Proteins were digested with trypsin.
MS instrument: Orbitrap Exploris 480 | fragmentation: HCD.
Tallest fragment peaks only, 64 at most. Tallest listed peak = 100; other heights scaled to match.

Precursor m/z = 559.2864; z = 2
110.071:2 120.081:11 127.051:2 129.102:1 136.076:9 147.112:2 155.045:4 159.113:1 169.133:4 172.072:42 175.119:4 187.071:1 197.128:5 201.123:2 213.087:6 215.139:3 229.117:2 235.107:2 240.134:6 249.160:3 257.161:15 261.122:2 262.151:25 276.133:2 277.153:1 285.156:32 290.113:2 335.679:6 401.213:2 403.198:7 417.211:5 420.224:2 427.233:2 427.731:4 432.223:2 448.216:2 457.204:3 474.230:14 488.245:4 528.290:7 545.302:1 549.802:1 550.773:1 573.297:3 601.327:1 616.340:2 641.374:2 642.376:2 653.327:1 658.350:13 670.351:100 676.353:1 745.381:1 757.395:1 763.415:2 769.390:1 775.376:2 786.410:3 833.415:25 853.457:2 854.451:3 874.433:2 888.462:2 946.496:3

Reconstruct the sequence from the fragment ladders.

Charge 2+ and m/z 559.2864 put the neutral mass of the precursor at 1116.558 Da.

y ladder (C-terminus first), start = water + proton (19.018):
y1 175.119: +156.101 = R
y2 262.151: +87.032 = S
y4 474.230: +212.079 = a gap consistent with D + P
y5 573.297: +99.067 = V
y6 670.351: +97.054 = P
y7 833.415: +163.064 = Y
y8 946.496: +113.081 = L/I
Remainder from the last y ion to MH+: 171.07 = a gap consistent with G + N

b ladder as read from the N-terminus, with a proton (1.007) as the base:
b2 172.072: +171.065 = a gap consistent with G + N
b3 285.156: +113.084 = L/I
b4 448.216: +163.060 = Y

Putting the steps together: (171.065 Da)LYPV(212.079 Da)SR. This is not a full sequence. L stands for leucine or isoleucine, which have the same mass.

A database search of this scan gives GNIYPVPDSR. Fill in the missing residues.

GN weighs 171.064, for the gap of 171.065.
PD weighs 212.080, for the gap of 212.079.
Peptide mass: 1116.556 Da (calculated).

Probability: 0.99
Explained peaks:
immonium Y: 136.076
b2-NH3: 155.045
internal PV-CO: 169.133
b2: 172.072
y1: 175.119
internal PV: 197.128
internal PD: 213.087
internal IY-CO: 249.160
a3: 257.161
internal YP: 261.122
y2: 262.151
internal IY: 277.153
b3: 285.156
y6²⁺: 335.679
y7²⁺: 417.211
a4: 420.224
b4: 448.216
y4-NH3: 457.204
y4: 474.230
prec-NH3²⁺: 550.773
y5: 573.297
y6-NH3: 653.327
y6: 670.351
y7: 833.415
y8: 946.496